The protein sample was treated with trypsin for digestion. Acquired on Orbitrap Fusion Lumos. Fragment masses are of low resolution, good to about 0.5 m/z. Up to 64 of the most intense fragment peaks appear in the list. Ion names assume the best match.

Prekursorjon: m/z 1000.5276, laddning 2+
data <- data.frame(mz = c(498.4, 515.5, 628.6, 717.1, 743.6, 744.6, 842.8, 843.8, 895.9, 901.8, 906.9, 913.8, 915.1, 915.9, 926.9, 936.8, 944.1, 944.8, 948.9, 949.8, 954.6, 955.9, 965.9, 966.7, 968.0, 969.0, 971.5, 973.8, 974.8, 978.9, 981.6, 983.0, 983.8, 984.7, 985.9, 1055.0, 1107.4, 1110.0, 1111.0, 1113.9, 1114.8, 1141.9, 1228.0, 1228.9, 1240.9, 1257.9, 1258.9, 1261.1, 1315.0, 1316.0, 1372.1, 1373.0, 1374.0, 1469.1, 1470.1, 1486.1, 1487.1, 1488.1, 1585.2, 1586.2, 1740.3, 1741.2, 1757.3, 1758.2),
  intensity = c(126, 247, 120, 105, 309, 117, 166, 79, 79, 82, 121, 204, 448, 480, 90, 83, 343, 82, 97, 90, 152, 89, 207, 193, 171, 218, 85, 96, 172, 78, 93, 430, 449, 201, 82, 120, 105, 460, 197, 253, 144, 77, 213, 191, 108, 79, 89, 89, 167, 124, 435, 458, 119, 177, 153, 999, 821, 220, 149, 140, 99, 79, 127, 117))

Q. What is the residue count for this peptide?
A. 20 residues long.

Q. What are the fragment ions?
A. y6 at 628.6 | y7 at 743.6 | y8 at 842.8 | y9 at 913.8 | y11 at 1113.9 | y12 at 1228.0 | y13 at 1315.0 | y14 at 1372.1 | y15 at 1486.1 | y16 at 1585.2 | y18(2+) at 915.1 | b13 at 1257.9 | b14 at 1373.0 | b18 at 1757.3 | y9-H2O at 895.9 | b12-NH3 at 1141.9 | b13-NH3 at 1240.9 | b5 or y5 at 515.5 | y10-NH3 or b10-NH3 at 983.8 | y15-NH3 or b15-NH3 at 1469.1 | y7 isotope at 744.6 | y8 isotope at 843.8 | y11 isotope at 1114.8 | y12 isotope at 1228.9 | y13 isotope at 1316.0 | b14 isotope at 1374.0 | y15 isotope at 1487.1 | y16 isotope at 1586.2 | b18 isotope at 1758.2

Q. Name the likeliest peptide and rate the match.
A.
* NGPFVNGSNISAVDLSLAPK (0.99)

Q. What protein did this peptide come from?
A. Dehydroascorbate reductase (DHAR1, D8SYK1), residues 143 to 162; it is shared, with other genes numbering 1.